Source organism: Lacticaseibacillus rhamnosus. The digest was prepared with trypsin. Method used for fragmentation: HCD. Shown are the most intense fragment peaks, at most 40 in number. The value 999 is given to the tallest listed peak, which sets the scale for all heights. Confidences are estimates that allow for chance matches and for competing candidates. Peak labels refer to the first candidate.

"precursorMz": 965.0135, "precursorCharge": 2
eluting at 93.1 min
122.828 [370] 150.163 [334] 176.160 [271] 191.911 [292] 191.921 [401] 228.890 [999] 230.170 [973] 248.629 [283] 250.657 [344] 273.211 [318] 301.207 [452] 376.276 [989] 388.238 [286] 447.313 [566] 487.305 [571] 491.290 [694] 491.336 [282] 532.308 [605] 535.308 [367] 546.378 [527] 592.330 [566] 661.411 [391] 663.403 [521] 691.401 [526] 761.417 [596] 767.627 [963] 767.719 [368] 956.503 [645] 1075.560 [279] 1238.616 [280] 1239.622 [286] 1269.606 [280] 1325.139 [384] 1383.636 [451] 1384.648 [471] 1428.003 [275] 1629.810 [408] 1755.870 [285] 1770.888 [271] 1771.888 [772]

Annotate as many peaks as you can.
230.170 = whole tag | 273.211 = a1 | 301.207 = b1 | 376.276 = y1 | 388.238 = b2 | 447.313 = y2 | 535.308 = b3 | 546.378 = y3 | 592.330 = b4 | 661.411 = y4 | 663.403 = a5 | 691.401 = b5 | 956.503 = p-NH3++ | 1075.560 = y8 | 1238.616 = y9 | 1239.622 = y9 isotope | 1383.636 = b11 | 1384.648 = b11 isotope

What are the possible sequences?
[TMT6plex]-ASFGVYNNADDVAK[TMT6plex]
ID confidence: 0.99
Runners-up: -

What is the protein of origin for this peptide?
cysteine desulfurase (BWR10_05620, A0AAC9LVI1), residues 369 to 382; the same sequence is also encoded elsewhere (other genes: 2).

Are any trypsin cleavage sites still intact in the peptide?
Zero missed sites.